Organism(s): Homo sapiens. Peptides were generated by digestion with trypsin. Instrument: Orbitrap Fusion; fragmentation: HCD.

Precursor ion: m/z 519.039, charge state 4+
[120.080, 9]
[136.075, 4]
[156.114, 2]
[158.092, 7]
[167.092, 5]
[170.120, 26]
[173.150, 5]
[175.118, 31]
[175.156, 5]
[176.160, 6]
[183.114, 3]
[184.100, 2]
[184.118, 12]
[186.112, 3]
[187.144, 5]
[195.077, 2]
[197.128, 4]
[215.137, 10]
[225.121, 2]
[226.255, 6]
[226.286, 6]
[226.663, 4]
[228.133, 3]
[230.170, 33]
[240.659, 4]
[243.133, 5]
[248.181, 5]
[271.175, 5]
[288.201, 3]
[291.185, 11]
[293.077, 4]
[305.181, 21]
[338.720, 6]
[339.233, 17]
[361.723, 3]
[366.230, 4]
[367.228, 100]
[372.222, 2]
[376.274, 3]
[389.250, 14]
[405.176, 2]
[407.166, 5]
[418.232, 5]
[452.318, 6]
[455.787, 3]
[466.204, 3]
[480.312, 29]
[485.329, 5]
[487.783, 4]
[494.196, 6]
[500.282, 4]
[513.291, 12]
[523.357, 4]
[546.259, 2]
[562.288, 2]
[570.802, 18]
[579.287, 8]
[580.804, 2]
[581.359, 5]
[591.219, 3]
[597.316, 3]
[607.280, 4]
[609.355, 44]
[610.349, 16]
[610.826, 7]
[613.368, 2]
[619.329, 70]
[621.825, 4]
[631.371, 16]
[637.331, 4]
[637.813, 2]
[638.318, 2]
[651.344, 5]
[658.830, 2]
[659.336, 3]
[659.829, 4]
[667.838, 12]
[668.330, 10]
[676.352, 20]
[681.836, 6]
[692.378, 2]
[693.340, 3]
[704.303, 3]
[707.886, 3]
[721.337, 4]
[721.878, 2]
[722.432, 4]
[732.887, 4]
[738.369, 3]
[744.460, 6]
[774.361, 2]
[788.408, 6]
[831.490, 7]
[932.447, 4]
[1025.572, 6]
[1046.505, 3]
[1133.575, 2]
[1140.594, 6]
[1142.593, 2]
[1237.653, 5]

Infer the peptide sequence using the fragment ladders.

The precursor ion at m/z 519.039 carries charge 4+, so its neutral mass is 2072.127 Da.

Series: y; read from: C-terminus; start: water plus a proton (19.018):
y1 175.118: +156.100 = R
y2 288.201: +113.083 = L/I
y3 389.250: +101.049 = T
y5 631.371: +242.121 = a gap (could be E + L/I, or N + Q, in either order)
y6 744.460: +113.089 = L/I
y7 831.490: +87.030 = S
y8 1025.572: +194.082 = H(+57.02)
y9 1140.594: +115.022 = D
y10 1237.653: +97.059 = P
From the last y ion up to MH+: 835.48 = an unresolved gap

b series (read from the N-terminus; start 1.007, a proton):
b1 367.228: +366.221 = H with the terminal +229.16
b2 480.312: +113.084 = L/I
b3 609.355: +129.043 = E
b4 722.432: +113.077 = L/I

The complement of y 1237.653 lies 114.06 from b 722.432: N

Reading, N- to C-terminus: [TMT6plex]-HLELNPDH[Carbamidomethyl]SL{242.121}TLR (unresolved stretches are given as masses). Any L could be I.

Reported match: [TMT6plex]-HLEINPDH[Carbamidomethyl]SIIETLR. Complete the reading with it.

242.121 Da is IE, whose residues add up to 242.127.
Its calculated mass is 2072.122 Da, and the precursor gives 2072.127.

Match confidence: 0.90
Interpreted peaks:
* 158.092 = y1-NH3
* 175.118 = y1
* 184.118 = b1++
* 187.144 = internal TL-CO
* 197.128 = internal TL-H2O
* 215.137 = internal TL
* 225.121 = internal LE-H2O
* 228.133 = internal IN
* 230.170 = tag ion
* 240.659 = b2++
* 243.133 = internal LE
* 271.175 = y2-NH3
* 288.201 = y2
* 305.181 = b3++
* 339.233 = a1
* 361.723 = b4++
* 367.228 = b1
* 372.222 = y3-NH3
* 389.250 = y3
* 407.166 = internal PDH[Carbamidomethyl]
* 452.318 = a2
* 480.312 = b2
* 494.196 = internal PDH[Carbamidomethyl]S
* 500.282 = y4-H2O
* 513.291 = y8++
* 562.288 = y9-NH3++
* 570.802 = y9++
* 581.359 = a3
* 607.280 = internal PDH[Carbamidomethyl]SI
* 609.355 = b3
* 613.368 = y5-H2O
* 619.329 = y10++
* 621.825 = b8++
* 631.371 = y5
* 667.838 = y11-NH3++
* 676.352 = y11++
* 721.878 = b10++
* 722.432 = b4
* 732.887 = y12++
* 744.460 = y6
* 788.408 = y13-H2O++
* 831.490 = y7
* 1025.572 = y8
* 1140.594 = y9
* 1237.653 = y10